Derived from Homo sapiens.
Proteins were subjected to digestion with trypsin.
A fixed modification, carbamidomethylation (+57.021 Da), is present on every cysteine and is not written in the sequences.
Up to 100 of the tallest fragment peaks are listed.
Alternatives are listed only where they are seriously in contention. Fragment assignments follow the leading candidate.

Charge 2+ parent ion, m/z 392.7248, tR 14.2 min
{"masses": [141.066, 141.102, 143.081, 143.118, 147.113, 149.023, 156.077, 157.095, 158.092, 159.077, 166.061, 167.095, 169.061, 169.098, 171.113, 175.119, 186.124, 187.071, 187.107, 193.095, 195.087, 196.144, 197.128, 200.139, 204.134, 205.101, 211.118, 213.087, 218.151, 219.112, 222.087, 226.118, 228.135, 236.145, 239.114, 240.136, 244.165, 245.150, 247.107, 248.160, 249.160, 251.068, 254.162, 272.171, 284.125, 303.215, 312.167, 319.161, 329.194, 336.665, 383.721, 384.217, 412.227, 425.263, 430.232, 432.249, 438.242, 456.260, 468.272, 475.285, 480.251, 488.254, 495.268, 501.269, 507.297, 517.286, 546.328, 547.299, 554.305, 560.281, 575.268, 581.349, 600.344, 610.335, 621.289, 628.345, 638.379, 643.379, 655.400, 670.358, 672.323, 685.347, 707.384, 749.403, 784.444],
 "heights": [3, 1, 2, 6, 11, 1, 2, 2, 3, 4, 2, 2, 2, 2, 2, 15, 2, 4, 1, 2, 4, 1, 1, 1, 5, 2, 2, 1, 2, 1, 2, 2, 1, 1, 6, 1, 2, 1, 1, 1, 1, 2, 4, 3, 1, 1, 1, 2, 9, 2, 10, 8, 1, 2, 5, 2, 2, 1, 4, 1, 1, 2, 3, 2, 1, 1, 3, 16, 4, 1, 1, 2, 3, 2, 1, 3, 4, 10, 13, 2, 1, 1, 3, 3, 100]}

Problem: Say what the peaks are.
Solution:
175.119 → y_1
272.171 → y_2
329.194 → y_3
655.400 → y_6
187.071 → b_2
456.260 → b_4
610.335 → b_6
158.092 → y_1-NH3
254.162 → y_2-H2O
312.167 → y_3-NH3
468.272 → y_4-NH3
581.349 → y_5-NH3
638.379 → y_6-NH3
169.061 → b_2-H2O
438.242 → b_4-H2O
495.268 → b_5-H2O
159.077 → a_2
383.721 → precursor-H2O 2+
784.444 → precursor

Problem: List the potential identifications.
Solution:
  EGLRGPR, 0.90

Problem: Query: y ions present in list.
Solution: y1, y2, y3 and y6.

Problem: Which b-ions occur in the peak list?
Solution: b2, b4 and b6.

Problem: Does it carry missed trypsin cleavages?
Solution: Missed cleavage count: 1; located after R4.

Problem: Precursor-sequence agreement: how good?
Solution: The deviation from the calculated m/z of 392.7248 is -0.1 ppm.